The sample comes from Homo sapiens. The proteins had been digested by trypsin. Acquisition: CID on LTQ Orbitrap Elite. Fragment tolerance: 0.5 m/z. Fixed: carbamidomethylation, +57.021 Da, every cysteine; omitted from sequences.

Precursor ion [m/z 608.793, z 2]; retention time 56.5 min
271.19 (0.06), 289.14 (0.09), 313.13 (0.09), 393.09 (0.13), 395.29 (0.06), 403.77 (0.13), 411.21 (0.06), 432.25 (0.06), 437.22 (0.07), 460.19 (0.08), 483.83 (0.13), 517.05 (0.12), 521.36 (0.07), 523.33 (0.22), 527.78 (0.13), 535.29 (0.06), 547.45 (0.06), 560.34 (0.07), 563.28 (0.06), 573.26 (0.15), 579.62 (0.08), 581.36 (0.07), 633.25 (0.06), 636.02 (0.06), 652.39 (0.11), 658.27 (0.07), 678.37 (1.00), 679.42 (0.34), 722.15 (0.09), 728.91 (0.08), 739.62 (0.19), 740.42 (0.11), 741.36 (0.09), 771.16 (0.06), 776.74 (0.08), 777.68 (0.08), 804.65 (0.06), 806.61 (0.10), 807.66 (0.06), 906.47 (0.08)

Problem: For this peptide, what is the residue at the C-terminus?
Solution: Arginine, symbol R.

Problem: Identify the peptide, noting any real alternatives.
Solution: {"YSCKPGYVSR": "high, 99%"}

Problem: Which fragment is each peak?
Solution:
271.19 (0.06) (?), 289.14 (0.09) (?), 313.13 (0.09) (?), 393.09 (0.13) (b3-18), 395.29 (0.06) (?), 403.77 (0.13) (y7^2), 411.21 (0.06) (b3), 432.25 (0.06) (?), 437.22 (0.07) (?), 460.19 (0.08) (?), 483.83 (0.13) (y8^2), 517.05 (0.12) (?), 521.36 (0.07) (b4-18), 523.33 (0.22) (?), 527.78 (0.13) (?), 535.29 (0.06) (?), 547.45 (0.06) (?), 560.34 (0.07) (?), 563.28 (0.06) (y5-18), 573.26 (0.15) (?), 579.62 (0.08) (?), 581.36 (0.07) (y5), 633.25 (0.06) (?), 636.02 (0.06) (?), 652.39 (0.11) (?), 658.27 (0.07) (?), 678.37 (1.00) (y6), 679.42 (0.34) (y6+i), 722.15 (0.09) (?), 728.91 (0.08) (?), 739.62 (0.19) (?), 740.42 (0.11) (?), 741.36 (0.09) (?), 771.16 (0.06) (?), 776.74 (0.08) (?), 777.68 (0.08) (?), 804.65 (0.06) (?), 806.61 (0.10) (y7), 807.66 (0.06) (y7+i), 906.47 (0.08) (?)

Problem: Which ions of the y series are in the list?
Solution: y5, y6, y7 and y8.

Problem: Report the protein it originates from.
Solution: Beta-2-glycoprotein 1 (APOH, P02749), residues 49 to 58.

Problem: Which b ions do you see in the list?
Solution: b3.

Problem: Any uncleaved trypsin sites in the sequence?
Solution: No missed sites.